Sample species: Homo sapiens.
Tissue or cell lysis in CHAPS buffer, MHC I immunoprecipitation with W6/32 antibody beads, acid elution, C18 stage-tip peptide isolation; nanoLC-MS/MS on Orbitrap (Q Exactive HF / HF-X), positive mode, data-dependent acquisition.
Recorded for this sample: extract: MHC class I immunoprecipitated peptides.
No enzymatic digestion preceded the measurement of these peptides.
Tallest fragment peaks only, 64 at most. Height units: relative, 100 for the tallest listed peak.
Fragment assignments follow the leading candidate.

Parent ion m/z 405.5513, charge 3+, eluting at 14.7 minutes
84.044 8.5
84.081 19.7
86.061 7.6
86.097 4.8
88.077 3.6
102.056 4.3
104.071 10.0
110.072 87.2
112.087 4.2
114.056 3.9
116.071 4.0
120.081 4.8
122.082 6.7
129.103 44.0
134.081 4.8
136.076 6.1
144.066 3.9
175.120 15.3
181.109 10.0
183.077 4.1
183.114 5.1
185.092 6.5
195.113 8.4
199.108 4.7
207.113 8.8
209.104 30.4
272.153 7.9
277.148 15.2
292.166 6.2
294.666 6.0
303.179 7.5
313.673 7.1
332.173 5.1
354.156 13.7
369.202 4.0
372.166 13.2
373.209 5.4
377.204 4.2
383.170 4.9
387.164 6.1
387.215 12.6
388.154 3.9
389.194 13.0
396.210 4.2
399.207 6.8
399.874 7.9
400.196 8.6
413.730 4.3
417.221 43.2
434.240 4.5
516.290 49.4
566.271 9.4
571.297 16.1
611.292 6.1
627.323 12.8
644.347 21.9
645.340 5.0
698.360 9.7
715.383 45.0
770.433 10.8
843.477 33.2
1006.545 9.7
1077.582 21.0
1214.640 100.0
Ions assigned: 175.120 [y1] | 303.179 [y2] | 417.221 [y3] | 516.290 [y4] | 644.347 [y5] | 715.383 [y6] | 843.477 [y7] | 1006.545 [y8] | 1077.582 [y9] | 209.104 [b2] | 372.166 [b3] | 571.297 [b5] | 400.196 [y3-NH3] | 627.323 [y5-NH3] | 698.360 [y6-NH3] | 413.730 [y7-NH3²⁺] | 354.156 [b3-H2O] | 277.148 [b5-H2O²⁺] | 181.109 [a2] | 399.874 [precursor-NH3³⁺] | 1214.640 [precursor] | 292.166 [internal YK] | 434.240 [internal AYKA] | 84.044 [immonium Q-NH3] | 84.081 [immonium K-NH3] | 110.072 [immonium H] | 112.087 [immonium R-NH3] | 136.076 [immonium Y]
Best candidate: HAYKAQVNQR
How sure: firm, 99%
Chemical formula: C52H83N19O15; Precursor error: +0.4 ppm; Explained intensity: 70%; Bonds covered: 9 of 9; Organism: Homo sapiens; Neutral mass: 1213.632 Da; Order not fixed by the main ion series: none